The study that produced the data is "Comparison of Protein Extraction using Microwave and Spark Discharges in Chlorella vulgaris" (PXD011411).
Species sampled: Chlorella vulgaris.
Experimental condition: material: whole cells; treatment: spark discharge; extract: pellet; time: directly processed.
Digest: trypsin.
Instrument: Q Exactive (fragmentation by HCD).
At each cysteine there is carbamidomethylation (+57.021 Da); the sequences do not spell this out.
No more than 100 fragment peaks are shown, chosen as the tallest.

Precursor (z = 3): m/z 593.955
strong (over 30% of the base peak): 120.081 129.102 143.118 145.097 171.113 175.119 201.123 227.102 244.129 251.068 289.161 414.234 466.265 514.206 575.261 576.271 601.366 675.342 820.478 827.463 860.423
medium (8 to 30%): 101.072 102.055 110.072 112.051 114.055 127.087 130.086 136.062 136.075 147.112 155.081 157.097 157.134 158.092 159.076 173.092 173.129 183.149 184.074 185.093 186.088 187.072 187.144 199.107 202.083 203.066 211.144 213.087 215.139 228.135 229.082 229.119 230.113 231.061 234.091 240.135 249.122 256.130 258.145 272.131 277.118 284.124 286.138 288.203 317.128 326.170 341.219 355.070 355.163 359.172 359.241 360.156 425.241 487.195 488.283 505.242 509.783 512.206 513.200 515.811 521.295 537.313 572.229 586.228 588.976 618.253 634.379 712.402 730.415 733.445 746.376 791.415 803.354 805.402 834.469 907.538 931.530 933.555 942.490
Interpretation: TADGVEFTVNAVATDNR (99%)
Modifications: none | Molecular formula: C74H118N22O29 | Monoisotopic mass: 1778.8435 Da | Bonds covered: 8 of 16 | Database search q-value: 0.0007 | Precursor neutral mass: 1778.843 Da | Order not fixed by the main ion series: T1-A2, D3-V9, T14-D15
Ions assigned:
102.055,imm. E
120.081,imm. F
145.097,a2
155.081,b2-H2O
158.092,y1-NH3
173.092,b2
175.119,y1
272.131,y2-NH3
286.138,int GVE
289.161,y2
505.242,y4
576.271,y5
675.342,y6
746.376,y7
803.354,b8-H2O
860.423,y8